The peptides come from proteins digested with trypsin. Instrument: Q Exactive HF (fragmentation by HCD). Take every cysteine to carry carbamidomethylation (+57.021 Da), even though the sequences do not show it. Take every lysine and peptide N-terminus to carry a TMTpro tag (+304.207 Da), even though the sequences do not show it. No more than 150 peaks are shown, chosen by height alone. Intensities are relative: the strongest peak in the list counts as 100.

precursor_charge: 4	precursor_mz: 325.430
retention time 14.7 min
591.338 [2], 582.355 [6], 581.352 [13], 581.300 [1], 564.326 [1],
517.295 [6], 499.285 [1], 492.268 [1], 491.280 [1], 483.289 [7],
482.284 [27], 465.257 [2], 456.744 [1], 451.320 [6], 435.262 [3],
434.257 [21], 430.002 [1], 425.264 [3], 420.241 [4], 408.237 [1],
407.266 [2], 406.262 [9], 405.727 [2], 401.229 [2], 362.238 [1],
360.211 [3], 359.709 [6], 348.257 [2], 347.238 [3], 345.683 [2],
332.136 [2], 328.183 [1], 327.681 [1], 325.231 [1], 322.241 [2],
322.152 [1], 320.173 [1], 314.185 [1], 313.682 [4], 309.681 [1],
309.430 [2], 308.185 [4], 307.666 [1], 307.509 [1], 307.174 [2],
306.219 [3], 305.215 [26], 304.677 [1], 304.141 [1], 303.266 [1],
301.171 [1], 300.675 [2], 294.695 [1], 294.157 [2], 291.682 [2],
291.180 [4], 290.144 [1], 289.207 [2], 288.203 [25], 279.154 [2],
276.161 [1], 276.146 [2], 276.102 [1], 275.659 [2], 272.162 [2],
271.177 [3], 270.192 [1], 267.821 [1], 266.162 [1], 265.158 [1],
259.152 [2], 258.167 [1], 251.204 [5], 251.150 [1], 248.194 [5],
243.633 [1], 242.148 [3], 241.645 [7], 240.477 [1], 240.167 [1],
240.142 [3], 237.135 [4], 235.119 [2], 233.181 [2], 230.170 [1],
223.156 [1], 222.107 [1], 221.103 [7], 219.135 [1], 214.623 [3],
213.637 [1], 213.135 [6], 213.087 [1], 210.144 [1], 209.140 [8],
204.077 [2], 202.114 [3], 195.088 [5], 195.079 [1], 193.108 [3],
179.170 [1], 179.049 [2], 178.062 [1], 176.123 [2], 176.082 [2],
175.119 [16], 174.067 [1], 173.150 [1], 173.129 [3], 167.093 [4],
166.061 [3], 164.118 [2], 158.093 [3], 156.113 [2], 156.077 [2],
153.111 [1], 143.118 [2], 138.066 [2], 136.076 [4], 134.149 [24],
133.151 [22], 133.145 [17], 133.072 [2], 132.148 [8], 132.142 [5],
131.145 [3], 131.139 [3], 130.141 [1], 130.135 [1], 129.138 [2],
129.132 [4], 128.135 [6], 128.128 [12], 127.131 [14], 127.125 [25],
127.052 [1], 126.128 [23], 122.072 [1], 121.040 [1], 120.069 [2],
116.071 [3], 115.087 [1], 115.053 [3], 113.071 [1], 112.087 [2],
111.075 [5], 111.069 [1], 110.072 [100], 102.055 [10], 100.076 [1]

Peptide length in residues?
The peptide is 8 residues long.

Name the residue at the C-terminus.
That is arginine (R).

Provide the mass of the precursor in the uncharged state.
Using (m/z − 1.00728) × 4, the mass is 1297.691 Da.

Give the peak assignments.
{"102.055": "immonium E", "110.072": "immonium H", "111.075": "immonium H iso1", "112.087": "immonium R-NH3", "126.128": "reporter ion", "127.125": "reporter ion", "127.131": "reporter ion", "128.128": "reporter ion", "128.135": "reporter ion", "129.132": "reporter ion", "129.138": "reporter ion", "130.135": "reporter ion", "130.141": "reporter ion", "131.139": "reporter ion", "131.145": "reporter ion", "132.142": "reporter ion", "132.148": "reporter ion", "133.145": "reporter ion", "133.151": "reporter ion", "134.149": "reporter ion", "158.093": "y1-NH3", "167.093": "int. GH-CO", "175.119": "y1", "176.123": "y1 iso1", "195.088": "int. GH", "209.140": "int. HV-CO", "210.144": "int. HV-CO iso1", "213.135": "y3++", "213.637": "y3++ iso1", "223.156": "int. HL-CO", "237.135": "int. HV", "240.142": "y6+++", "240.477": "y6+++ iso1", "241.645": "y4++", "242.148": "y4++ iso1", "251.150": "int. HL", "270.192": "y2-H2O", "271.177": "y2-NH3", "288.203": "y2", "289.207": "y2 iso1", "291.180": "y5++", "291.682": "y5++ iso1", "294.157": "int. HVG", "305.215": "cleaved tag", "306.219": "cleaved tag iso1", "309.430": "prec-CH4SO++++", "309.681": "prec-CH4SO++++ iso1", "359.709": "y6++", "360.211": "y6++ iso1", "406.262": "a1", "407.266": "a1 iso1", "408.237": "y3-NH3", "425.264": "y3", "434.257": "b1", "435.262": "b1 iso1", "465.257": "y4-NH3", "482.284": "y4", "483.289": "y4 iso1", "517.295": "b2-CH4SO", "564.326": "y5-NH3", "581.352": "y5", "582.355": "y5 iso1"}

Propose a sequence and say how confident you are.
- EM(ox)HVGHLR (prob. 99%)

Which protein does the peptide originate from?
Arginine--tRNA ligase, cytoplasmic (RARS1, P54136), residues 206 to 213.

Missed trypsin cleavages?
No, none.

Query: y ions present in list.
y1, y2, y3, y4, y5 and y6.

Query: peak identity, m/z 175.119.
The peak at m/z 175.119 is y1: the last residue (R), charge 1+.